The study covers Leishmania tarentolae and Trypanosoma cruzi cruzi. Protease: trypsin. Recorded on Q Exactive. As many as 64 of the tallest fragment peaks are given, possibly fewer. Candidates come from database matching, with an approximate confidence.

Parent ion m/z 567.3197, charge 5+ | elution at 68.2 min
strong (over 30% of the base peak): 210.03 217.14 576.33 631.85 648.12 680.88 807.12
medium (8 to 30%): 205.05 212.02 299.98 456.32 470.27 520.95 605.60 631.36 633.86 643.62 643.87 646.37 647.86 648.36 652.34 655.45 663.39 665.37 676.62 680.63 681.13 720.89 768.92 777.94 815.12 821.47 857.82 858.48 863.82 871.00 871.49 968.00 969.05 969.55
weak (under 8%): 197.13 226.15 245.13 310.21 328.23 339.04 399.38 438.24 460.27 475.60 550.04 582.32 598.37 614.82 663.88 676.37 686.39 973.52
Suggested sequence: IMGLDTHKPVVSQTPKKDSDAKPLVK
Chance of being right: 0.90
PTMs: none; Chemical formula: C125H214N34O38S; Calculated mass: 2831.5579 Da; Precursor mass error: +1.5 ppm; Share of listed intensity explained: 22%; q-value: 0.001; From protein: Uncharacterized protein (C3747_85g174, A0A2V2WKL6); Location: 165-190; Protein's organism: Trypanosoma cruzi; Order not shown by the fragments: I1-M2, G3-K8, P9-V10, Q13-T14, P15-D20, A21-K22, P23-K26
Matched peaks: a2 (217.14) | b2 (245.13) | y6^2 (328.23) | y4 (456.32) | y18^3 (646.37) | y6 (655.45) | y12^2 (663.39) | y14^2 (777.94) | y15^2 (821.47) | y16^2 (871.00) | y18^2 (969.05) | y18^2 iso1 (969.55)